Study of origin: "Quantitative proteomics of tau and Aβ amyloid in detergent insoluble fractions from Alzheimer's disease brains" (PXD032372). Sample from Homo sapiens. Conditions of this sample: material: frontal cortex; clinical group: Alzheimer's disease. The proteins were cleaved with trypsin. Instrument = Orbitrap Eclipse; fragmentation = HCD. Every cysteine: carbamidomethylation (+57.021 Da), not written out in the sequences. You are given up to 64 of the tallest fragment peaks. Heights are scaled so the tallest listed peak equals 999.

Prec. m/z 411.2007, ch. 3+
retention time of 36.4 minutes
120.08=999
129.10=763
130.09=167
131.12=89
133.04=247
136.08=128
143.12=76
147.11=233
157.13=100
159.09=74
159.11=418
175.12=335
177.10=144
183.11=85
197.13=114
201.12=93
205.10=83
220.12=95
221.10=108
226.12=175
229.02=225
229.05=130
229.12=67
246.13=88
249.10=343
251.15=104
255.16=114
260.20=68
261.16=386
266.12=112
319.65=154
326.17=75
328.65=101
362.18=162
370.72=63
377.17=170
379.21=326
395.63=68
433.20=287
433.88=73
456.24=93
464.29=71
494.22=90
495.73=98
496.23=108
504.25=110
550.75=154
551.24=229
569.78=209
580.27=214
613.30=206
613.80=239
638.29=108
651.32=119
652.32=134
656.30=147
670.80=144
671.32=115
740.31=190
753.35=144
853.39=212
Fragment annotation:
- 120.08: immonium F
- 129.10: y1-H2O
- 130.09: y1-NH3
- 133.04: immonium C(cam)
- 147.11: y1
- 261.16: y2
- 362.18: b3-NH3
- 379.21: b3
- 433.20: y4
- 495.73: y8++
- 550.75: y9-H2O++
- 551.24: y9-NH3++
- 580.27: y5
- 652.32: b5
- 740.31: y6
- 853.39: y7
Rank 1: LQHLCFGDNK (confidence 99%)
PTMs: only the fixed ones
Formula: C53H82N16O16S
Mass error: -1.0 ppm
Explained intensity: 45%
Bonds covered: 7 of 9
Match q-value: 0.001
Precursor neutral mass: 1230.580 Da
Specificity: one end was not made by the enzyme
Stretches of unproven order: L1-Q2, G7-D8